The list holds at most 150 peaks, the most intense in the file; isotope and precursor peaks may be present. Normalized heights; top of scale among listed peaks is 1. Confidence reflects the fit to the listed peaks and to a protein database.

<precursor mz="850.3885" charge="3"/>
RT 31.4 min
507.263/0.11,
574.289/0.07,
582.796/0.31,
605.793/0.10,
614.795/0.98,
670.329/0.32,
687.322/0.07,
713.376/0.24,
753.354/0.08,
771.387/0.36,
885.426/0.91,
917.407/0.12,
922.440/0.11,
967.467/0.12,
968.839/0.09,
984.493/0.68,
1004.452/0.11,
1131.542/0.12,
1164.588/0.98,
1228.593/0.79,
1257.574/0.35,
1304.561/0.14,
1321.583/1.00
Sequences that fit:
- IYEAHVGM[Oxidation]SSTEPM[Oxidation]VNTYANFR (prob. 90%)
PTMs: oxidation on M8 and oxidation on M14; Calculated mass: 2548.1363 Da; Backbone bonds with an ion: 10 of 21; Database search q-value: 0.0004; Neutral mass: 2548.144 Da
Explained peaks:
- y(4), 507.263
- y(5), 670.329
- y(6), 771.387
- y(7), 885.426
- y(8), 984.493
- y(9), 1131.542
- y(10), 1228.593
- y(10)++, 614.795
- b(6), 713.376
- b(8), 917.407
- b(9), 1004.452
- b(12), 1321.583
- y(6)-H2O, 753.354
- y(8)-NH3, 967.467
- y(10)-CH4SO, 1164.588
- y(10)-CH4SO++, 582.796
- y(10)-H2O++, 605.793
- b(12)-CH4SO, 1257.574

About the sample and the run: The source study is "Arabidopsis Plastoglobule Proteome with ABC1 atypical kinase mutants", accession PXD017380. The specimen is from Arabidopsis thaliana. Recorded for this sample: strain: Col-0; time: 2.5 weeks growth; medium: soil, 16 hour photoperiod. Cleavage enzyme: trypsin. The peptides were measured on Q Exactive.